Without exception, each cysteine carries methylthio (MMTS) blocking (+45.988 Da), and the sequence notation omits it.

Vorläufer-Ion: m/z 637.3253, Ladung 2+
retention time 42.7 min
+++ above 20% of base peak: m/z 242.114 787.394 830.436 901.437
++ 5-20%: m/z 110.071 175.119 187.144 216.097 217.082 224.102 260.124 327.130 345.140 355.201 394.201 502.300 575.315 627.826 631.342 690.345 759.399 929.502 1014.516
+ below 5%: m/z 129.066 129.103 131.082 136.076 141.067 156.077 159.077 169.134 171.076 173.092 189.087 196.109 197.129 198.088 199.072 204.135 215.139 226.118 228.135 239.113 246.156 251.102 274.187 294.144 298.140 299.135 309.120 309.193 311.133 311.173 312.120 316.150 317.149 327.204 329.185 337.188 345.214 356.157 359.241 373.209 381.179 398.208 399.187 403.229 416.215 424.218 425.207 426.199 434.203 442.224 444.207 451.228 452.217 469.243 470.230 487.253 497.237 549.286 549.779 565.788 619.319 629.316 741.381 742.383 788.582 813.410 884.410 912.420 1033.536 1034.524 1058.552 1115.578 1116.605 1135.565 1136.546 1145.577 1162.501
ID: GTTLNPDSEIAR
Estimated confidence: firm, 99%
Modifications: none
Calculated mass: 1272.6310 Da
Bond coverage: 9 of 11
Species: Rattus norvegicus
Peak labels:
| m/z | ion |
|---|---|
| 175.119 | y1 |
| 246.156 | y2 |
| 359.241 | y3 |
| 575.315 | y5 |
| 690.345 | y6 |
| 787.394 | y7 |
| 394.201 | y7++ |
| 901.437 | y8 |
| 451.228 | y8++ |
| 1014.516 | y9 |
| 1115.578 | y10 |
| 159.077 | b2 |
| 260.124 | b3 |
| 373.209 | b4 |
| 487.253 | b5 |
| 884.410 | y8-NH3 |
| 549.286 | y10-H2O++ |
| 549.779 | y10-NH3++ |
| 141.067 | b2-H2O |
| 242.114 | b3-H2O |
| 355.201 | b4-H2O |
| 469.243 | b5-H2O |
| 470.230 | b5-NH3 |
| 131.082 | a2 |
| 345.214 | a4 |
| 187.144 | TL-CO internal |
| 189.087 | SE-CO internal |
| 197.129 | TL-H2O internal |
| 199.072 | SE-H2O internal |
| 215.139 | TL internal |
| 217.082 | SE internal |
| 228.135 | LN internal |
| 311.173 | TLN-H2O internal |
| 327.130 | NPD internal |
| 329.185 | TLN internal |

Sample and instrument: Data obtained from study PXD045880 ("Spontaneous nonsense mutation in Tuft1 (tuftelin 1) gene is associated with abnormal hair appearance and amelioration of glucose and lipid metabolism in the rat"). Sample species: Rattus norvegicus. Sample conditions: strain: BXH6 recombinant inbred; material: liver; genotype: wild type. enzyme=trypsin. Mass spectrometer: Orbitrap Exploris 480. Fragmentation method: HCD.